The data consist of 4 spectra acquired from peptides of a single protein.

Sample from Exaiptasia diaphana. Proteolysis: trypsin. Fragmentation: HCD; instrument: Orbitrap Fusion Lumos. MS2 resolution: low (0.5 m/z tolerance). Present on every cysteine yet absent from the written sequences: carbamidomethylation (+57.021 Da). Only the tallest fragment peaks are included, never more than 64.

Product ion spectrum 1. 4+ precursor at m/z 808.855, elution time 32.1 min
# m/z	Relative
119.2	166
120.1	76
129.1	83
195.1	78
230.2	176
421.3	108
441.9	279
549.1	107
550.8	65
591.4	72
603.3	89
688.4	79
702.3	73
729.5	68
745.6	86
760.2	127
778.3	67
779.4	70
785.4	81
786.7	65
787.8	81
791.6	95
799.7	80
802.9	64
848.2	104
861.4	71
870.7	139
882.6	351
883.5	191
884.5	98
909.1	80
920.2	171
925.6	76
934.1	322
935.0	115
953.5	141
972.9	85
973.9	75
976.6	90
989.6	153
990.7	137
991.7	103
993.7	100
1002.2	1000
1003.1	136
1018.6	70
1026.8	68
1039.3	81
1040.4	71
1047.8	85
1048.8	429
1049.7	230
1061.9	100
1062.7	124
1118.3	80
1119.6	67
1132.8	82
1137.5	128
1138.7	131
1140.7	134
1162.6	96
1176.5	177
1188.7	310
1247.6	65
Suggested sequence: TQSSNRADEEEFVSERDDPSAPGHEWEK - firm
Peak annotations: y1-H2O+ = 129.1, b2+ = 230.2, y7++ = 441.9, y4+ = 591.4, y6+ = 785.4, y15-H2O++ = 861.4, y15++ = 870.7, y7+ = 882.6, y7+ iso1 = 883.5, y16++ = 920.2, y8+ = 953.5, y25+++ = 972.9, b9+ = 989.6, y17++ = 993.7, y26+++ = 1002.2, b18++ = 1048.8, y10+ = 1137.5, b20++ = 1140.7, b21++ = 1176.5, b11+ = 1247.6

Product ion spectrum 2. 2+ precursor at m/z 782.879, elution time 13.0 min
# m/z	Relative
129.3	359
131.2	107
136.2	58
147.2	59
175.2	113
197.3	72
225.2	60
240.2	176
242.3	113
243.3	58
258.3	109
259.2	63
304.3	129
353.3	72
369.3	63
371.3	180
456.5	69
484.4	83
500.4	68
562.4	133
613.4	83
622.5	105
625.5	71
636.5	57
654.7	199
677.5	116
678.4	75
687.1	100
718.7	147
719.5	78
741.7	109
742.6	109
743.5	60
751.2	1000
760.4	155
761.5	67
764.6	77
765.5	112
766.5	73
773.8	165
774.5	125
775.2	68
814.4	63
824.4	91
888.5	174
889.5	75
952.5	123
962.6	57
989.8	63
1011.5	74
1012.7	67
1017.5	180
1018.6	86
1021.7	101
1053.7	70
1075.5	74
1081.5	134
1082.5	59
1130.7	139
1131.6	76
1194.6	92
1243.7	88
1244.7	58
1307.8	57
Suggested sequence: KELLEKM[Oxidation]DEEER - firm
Peak annotations: y1+ = 175.2, b2-H2O+ = 240.2, b2+ = 258.3, y2+ = 304.3, b3-H2O+ = 353.3, b3+ = 371.3, a4+ = 456.5, b4+ = 484.4, y4+ = 562.4, b5+ = 613.4, y10++ = 654.7, y5+ = 677.5, b6+ = 741.7, y6+ = 824.4, b7+ = 888.5, b7+ iso1 = 889.5, y7+ = 952.5, y8+ = 1081.5, y8+ iso1 = 1082.5, y9+ = 1194.6, b10-H2O+ = 1243.7, y10+ = 1307.8

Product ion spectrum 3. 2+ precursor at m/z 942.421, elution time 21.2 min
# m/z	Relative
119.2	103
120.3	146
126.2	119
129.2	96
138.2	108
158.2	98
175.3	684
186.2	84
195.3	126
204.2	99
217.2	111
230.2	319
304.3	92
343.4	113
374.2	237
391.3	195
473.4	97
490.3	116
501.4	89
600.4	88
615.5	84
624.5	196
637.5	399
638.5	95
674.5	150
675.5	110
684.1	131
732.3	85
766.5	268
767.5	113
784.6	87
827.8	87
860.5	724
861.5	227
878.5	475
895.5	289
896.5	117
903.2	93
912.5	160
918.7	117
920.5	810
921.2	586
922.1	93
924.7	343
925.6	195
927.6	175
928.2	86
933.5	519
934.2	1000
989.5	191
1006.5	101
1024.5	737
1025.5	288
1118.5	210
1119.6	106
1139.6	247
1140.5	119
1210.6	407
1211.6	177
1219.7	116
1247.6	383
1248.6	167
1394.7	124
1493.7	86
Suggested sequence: TQSSNRADEEEFVSER - firm
Peak annotations: imm F = 120.3, y1-NH3+ = 158.2, y1+ = 175.3, b2+ = 230.2, y2+ = 304.3, y3-NH3+ = 374.2, y3+ = 391.3, y4-NH3+ = 473.4, y4+ = 490.3, b5-NH3+ = 501.4, b11++ = 624.5, y5+ = 637.5, y5+ iso1 = 638.5, b6+ = 674.5, y11++ = 684.1, y6+ = 766.5, y6+ iso1 = 767.5, y13++ = 784.6, b8+ = 860.5, b8+ iso1 = 861.5, y7+ = 895.5, y7+ iso1 = 896.5, prec-H2O++ = 933.5, b9+ = 989.5, y8-H2O+ = 1006.5, y8+ = 1024.5, y8+ iso1 = 1025.5, b10+ = 1118.5, b10+ iso1 = 1119.6, y9+ = 1139.6, y9+ iso1 = 1140.5, y10+ = 1210.6, y10+ iso1 = 1211.6, b11+ = 1247.6, b11+ iso1 = 1248.6, b12+ = 1394.7, b13+ = 1493.7

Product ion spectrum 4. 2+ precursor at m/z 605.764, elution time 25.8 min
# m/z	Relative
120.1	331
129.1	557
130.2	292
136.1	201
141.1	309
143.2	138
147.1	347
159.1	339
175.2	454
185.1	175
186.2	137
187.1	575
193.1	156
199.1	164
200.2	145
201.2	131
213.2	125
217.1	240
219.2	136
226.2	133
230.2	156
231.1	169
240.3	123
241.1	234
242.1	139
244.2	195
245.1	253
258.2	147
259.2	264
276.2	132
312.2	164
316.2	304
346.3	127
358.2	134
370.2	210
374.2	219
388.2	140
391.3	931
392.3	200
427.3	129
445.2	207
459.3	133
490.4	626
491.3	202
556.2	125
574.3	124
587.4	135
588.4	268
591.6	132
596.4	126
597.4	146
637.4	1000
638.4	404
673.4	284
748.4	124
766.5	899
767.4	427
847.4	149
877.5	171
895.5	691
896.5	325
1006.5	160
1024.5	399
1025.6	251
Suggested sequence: ADEEEFVSER - firm
Peak annotations: imm F = 120.1, a2+ = 159.1, y1+ = 175.2, b2+ = 187.1, b3+ = 316.2, y3-NH3+ = 374.2, y3+ = 391.3, y3+ iso1 = 392.3, b4-H2O+ = 427.3, b4+ = 445.2, y4+ = 490.4, y4+ iso1 = 491.3, b5-H2O+ = 556.2, b5+ = 574.3, y5+ = 637.4, y5+ iso1 = 638.4, y6-H2O+ = 748.4, y6+ = 766.5, y6+ iso1 = 767.4, y7-H2O+ = 877.5, y7+ = 895.5, y7+ iso1 = 896.5, y8-H2O+ = 1006.5, y8+ = 1024.5, y8+ iso1 = 1025.6

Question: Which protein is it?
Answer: Clathrin light chain (A0A913XW21).

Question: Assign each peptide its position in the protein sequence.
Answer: KELLEKMDEEER (96-107), TQSSNRADEEEFVSER (135-150), TQSSNRADEEEFVSERDDPSAPGHEWEK (135-162), ADEEEFVSER (141-150).

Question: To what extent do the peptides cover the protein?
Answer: They cover 40 of 198 residues (20%).